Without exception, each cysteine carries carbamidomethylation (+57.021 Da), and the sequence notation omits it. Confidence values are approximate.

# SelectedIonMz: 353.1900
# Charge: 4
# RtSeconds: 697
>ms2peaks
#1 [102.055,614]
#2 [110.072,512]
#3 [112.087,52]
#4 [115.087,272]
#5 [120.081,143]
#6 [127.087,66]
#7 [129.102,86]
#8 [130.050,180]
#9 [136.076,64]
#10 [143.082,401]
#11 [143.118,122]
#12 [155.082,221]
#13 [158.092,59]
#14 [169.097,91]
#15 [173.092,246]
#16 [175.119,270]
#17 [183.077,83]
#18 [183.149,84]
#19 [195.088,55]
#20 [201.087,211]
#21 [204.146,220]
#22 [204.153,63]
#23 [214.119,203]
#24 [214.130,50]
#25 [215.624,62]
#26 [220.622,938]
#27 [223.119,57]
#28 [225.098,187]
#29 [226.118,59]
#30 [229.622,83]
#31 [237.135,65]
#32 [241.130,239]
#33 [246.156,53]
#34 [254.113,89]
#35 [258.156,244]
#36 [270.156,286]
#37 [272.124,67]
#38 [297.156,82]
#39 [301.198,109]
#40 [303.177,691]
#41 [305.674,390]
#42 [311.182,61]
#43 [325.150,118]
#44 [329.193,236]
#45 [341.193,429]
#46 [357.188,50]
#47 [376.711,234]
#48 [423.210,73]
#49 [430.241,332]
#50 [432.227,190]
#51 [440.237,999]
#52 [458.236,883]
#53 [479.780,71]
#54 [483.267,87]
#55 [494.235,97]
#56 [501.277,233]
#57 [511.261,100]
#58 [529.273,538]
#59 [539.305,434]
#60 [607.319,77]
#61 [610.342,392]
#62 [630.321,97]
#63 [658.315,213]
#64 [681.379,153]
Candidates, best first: {"TRAEAEAAAVHGAR": "90%"}
Modifications: none
Mass error: +9.7 ppm
Intensity explained: 84%
Cleavages seen: 12 of 13
Protein: RNA-binding protein 26 (RBM26, Q5T8P6)
Measured neutral mass: 1408.731 Da
Order taken from the database: T1-R2
Matched peaks: y1 = 175.12; y2 = 246.16; y3 = 303.18; y4 = 440.24; y4^2 = 220.62; y5 = 539.31; y5^2 = 270.16; y6 = 610.34; y6^2 = 305.67; y7 = 681.38; y7^2 = 341.19; y8^2 = 376.71; b2 = 258.16; b3 = 329.19; b4 = 458.24; b4^2 = 229.62; b5 = 529.27; b6 = 658.32; y1-NH3 = 158.09; y4-NH3 = 423.21; y9-H2O^2 = 432.23; b2-NH3 = 241.13; b3-H2O = 311.18; b5-H2O = 511.26; a3 = 301.20; a4 = 430.24; a5 = 501.28; a6 = 630.32; int. AA-CO = 115.09; int. AA = 143.08; int. AE-CO = 173.09; int. AE-H2O = 183.08; int. HG = 195.09; int. AE = 201.09; int. AAA = 214.12; int. VH = 237.14; int. AEA-H2O = 254.11; int. AEA = 272.12; int. RAE = 357.19; immonium E = 102.06; immonium H = 110.07; immonium R-NH3 = 112.09

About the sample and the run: The sample was obtained from Homo sapiens. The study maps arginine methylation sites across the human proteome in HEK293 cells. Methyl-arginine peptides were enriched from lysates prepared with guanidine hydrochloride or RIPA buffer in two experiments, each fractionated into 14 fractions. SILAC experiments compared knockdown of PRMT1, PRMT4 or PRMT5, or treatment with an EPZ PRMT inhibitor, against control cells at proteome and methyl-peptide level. Conditions of this sample: strain: HEK293; material: cells; method: SILAC labelling; fraction: 10. For digestion, trypsin was used. Peptides were fragmented with HCD.